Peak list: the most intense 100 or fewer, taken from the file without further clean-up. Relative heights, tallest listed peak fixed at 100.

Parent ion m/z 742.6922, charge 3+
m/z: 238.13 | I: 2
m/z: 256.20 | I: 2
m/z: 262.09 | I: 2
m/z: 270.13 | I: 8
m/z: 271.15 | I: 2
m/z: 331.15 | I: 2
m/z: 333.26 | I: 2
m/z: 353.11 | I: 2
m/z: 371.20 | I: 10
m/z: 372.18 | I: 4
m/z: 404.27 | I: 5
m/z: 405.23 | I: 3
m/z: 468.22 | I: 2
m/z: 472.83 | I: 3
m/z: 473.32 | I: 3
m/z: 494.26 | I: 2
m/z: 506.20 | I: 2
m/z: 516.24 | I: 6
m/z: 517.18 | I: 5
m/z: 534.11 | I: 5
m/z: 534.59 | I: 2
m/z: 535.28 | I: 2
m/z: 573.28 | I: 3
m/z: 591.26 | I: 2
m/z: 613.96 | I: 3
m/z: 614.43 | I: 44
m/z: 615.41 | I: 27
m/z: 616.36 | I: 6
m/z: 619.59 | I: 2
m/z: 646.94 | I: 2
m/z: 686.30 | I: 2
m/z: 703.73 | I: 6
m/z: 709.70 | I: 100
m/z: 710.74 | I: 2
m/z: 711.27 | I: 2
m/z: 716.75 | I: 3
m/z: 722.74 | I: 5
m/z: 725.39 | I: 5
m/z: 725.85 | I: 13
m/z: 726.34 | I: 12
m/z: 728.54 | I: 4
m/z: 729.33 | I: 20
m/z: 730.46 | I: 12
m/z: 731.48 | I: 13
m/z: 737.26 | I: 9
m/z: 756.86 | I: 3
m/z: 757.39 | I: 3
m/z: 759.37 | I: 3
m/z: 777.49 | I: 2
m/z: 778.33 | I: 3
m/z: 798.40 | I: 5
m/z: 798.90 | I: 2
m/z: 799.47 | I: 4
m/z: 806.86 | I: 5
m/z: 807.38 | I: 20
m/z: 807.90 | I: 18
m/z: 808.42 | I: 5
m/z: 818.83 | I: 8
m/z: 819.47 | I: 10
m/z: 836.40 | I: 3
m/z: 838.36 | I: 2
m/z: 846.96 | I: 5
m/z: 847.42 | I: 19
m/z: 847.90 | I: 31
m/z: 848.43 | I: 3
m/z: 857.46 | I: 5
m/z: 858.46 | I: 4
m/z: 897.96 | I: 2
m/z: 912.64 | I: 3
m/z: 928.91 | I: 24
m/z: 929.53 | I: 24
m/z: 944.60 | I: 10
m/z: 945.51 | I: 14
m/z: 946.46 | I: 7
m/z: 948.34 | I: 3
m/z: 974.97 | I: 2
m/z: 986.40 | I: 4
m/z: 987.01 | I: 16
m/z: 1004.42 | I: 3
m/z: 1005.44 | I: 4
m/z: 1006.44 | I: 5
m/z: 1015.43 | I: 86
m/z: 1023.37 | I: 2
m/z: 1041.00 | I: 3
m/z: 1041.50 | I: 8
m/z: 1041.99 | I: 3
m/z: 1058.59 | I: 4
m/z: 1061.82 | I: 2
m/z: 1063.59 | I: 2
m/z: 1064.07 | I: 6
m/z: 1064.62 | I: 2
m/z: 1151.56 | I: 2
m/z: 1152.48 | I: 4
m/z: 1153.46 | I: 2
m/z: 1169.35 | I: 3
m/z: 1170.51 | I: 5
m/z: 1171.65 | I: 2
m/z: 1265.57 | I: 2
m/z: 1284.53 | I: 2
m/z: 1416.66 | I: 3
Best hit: TPGDYGWGTSFLSKDPIAADK
Certainty: very strong
Modified residues: none | Calculated monoisotopic mass: 2225.0641 Da | Mass error: -4.2 ppm | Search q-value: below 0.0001 | Protein: Light harvesting protein (AB1Y20_008348, A0AB34IR02) | Position in protein: 185-205 | Organism: Prymnesium parvum | Observed mass: 2225.055 Da | Order taken from the database: T1-G3, G8-L12, P16-I17, D20-K21
Explained peaks: 262.09 y2, 333.26 y3, 404.27 y4, 614.43 y6, 729.33 y7, 857.46 y8, 944.60 y9, 725.85 y14++, 847.42 y16++, 928.91 y17++, 256.20 b3, 371.20 b4, 591.26 b6, 777.49 b7, 516.24 b5-H2O, 573.28 b6-H2O, 759.37 b7-H2O

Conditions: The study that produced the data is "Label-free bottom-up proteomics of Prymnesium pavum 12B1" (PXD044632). Source species: Prymnesium parvum. Conditions of this sample: strain: 12B1; material: lyophilized cell pellet; extract: tryptic peptides (urea/SDS lysate). Digestion protease: trypsin. The instrument was Orbitrap Fusion, and the fragmentation method was CID. The fragment scans are low resolution (about ±0.5 m/z).